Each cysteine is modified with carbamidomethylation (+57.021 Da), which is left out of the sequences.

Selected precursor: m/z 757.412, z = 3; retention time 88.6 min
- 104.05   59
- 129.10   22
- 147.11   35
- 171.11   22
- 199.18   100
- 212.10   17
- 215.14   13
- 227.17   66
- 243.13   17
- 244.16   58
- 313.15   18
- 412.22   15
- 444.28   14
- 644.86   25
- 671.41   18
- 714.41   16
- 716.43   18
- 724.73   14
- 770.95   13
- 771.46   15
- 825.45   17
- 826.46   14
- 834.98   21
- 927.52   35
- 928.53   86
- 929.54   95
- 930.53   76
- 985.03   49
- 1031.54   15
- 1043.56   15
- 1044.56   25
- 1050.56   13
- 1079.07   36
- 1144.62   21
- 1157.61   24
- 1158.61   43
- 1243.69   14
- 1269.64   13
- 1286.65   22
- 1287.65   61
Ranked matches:
1. LGMN[Deamidated]GQQIALVLDKQTDSLPK	strong
Elemental formula: C98H168N26O33S
Theoretical neutral mass: 2269.1988 Da
Share of listed intensity explained: 37%
Backbone bonds with an ion: 13 of 20
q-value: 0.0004
Neutral mass: 2269.214 Da
Interpreted peaks: 104.05: Imm-M; 244.16: y2; 985.03: y18^2; 1079.07: y20^2; 927.52: y17^2; 147.11: y1; 129.10: y1-H2O; 171.11: b2; 1144.62: y10; 834.98: y15^2; 714.41: y13^2; 771.46: y14^2 13C; 1031.54: y9; 1243.69: y11; 444.28: y4; 826.46: y15-NH3^2; 770.95: y14^2; 1050.56: y19^2

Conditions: Cleavage enzyme: trypsin. These are HCD spectra acquired on Orbitrap Exploris 480.